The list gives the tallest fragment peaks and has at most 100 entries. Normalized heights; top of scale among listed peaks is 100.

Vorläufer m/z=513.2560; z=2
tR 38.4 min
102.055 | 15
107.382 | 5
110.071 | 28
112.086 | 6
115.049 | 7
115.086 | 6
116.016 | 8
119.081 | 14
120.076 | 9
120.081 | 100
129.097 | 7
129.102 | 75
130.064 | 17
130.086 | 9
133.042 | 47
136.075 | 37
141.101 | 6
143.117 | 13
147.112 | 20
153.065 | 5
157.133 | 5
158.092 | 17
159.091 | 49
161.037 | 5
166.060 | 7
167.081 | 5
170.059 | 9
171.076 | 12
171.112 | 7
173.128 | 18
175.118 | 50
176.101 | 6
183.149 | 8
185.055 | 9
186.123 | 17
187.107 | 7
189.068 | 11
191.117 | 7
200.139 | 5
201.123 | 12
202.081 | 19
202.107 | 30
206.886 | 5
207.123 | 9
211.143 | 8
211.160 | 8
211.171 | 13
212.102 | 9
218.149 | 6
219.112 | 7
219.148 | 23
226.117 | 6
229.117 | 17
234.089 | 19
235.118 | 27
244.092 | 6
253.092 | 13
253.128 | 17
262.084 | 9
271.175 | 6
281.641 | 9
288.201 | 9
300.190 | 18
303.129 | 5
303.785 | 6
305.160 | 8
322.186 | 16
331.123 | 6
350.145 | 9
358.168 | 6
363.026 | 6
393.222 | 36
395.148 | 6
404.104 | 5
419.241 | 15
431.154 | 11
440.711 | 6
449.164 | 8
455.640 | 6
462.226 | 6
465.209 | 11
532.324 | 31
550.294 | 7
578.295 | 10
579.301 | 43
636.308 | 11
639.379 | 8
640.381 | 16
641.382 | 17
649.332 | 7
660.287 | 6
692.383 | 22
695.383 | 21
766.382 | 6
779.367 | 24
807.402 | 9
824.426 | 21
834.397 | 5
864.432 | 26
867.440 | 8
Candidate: SNEYLMLR 99%
Elemental formula: C44H72N12O14S
Theoretical neutral mass: 1024.5012 Da
Share of listed intensity explained: 19%
Precursor neutral mass: 1024.497 Da
Order not shown by the fragments: S1-N2
Interpreted peaks: 175.118 [y1+], 288.201 [y2+], 419.241 [y3+], 532.324 [y4+], 695.383 [y5+], 824.426 [y6+], 202.081 [b2+], 331.123 [b3+], 158.092 [y1-NH3+], 271.175 [y2-NH3+], 807.402 [y6-NH3+], 185.055 [b2-NH3+], 303.129 [a3+], 102.055 [E immonium], 112.086 [R-NH3 immonium], 136.075 [Y immonium]

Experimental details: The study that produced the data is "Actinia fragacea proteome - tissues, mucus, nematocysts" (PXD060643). Material from Actinia fragacea was analysed. Cleavage enzyme: trypsin. The peptide ions were fragmented by HCD; the mass spectrometer was Q Exactive HF.